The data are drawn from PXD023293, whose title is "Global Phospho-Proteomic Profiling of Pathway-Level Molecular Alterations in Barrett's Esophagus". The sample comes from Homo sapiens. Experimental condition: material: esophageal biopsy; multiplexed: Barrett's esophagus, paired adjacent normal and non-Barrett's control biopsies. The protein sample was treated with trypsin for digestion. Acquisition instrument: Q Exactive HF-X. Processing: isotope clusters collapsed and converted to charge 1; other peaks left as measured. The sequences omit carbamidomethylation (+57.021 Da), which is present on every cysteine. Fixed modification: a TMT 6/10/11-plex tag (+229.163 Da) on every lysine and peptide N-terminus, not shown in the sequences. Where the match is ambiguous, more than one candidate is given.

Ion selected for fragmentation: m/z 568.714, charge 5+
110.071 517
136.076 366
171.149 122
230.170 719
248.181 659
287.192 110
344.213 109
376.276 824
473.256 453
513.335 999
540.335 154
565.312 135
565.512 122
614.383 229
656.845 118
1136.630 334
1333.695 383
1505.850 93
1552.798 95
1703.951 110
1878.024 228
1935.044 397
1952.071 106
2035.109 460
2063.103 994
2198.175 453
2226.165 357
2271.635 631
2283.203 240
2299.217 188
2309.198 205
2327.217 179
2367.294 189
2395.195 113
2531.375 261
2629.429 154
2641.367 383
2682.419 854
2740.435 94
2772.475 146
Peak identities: 376.276 y(1) | 513.335 y(2) | 614.383 y(3) | 1505.850 y(9) | 2367.294 y(14) | 344.213 b(1) | 473.256 b(2) | 1878.024 b(10) | 1935.044 b(11) | 2063.103 b(12) | 2226.165 b(13) | 2327.217 b(14) | 2309.198 b(14)-H2O | 2035.109 a(12) | 2198.175 a(13) | 2299.217 a(14) | 565.312 parent-NH3^5 | 110.071 H immonium | 136.076 Y immonium | 230.170 intact tag | 565.512 parent-NH3^5 isotope
Matches:
1. NEPYEKDGEKGQYTHK (near certain)
Modifications: only the fixed ones; Intensity explained: 62%; Bond coverage: 9 of 15; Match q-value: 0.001; Measured neutral mass: 2838.534 Da